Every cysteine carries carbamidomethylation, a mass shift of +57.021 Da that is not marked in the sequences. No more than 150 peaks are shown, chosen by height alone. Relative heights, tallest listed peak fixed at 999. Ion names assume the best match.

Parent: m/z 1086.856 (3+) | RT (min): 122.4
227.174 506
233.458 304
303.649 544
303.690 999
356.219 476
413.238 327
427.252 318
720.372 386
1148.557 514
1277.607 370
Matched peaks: 720.37 y6; 1148.56 y10; 1277.61 y11 +E; 227.17 b2 +LI; 356.22 b3 +E; 427.25 b4 +A; 413.24 int. IEAV
Proposed peptide: LIEAVAETDEDLMM(+15.99)KYLEGEEITETELK
Confidence in the match: 30%
Close rivals: LIEAVAETDEDLM(+15.99)MKYLEGEEITETELK (confidence 30%)
The site of the modification is ambiguous.
Precursor neutral mass: 3257.546 Da

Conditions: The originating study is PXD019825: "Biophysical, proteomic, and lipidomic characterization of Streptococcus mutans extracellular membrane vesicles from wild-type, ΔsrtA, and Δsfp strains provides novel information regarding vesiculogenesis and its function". The sample was sourced from Streptococcus mutans serotype C. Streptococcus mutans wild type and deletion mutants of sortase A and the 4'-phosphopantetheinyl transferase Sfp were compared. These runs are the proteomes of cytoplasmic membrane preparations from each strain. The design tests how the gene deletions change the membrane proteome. Recorded for this sample: material: cytoplasmic membrane; medium: Terleckyj defined medium; genotype: wild type. Protease for the digest: trypsin. Instrument used: Q Exactive HF.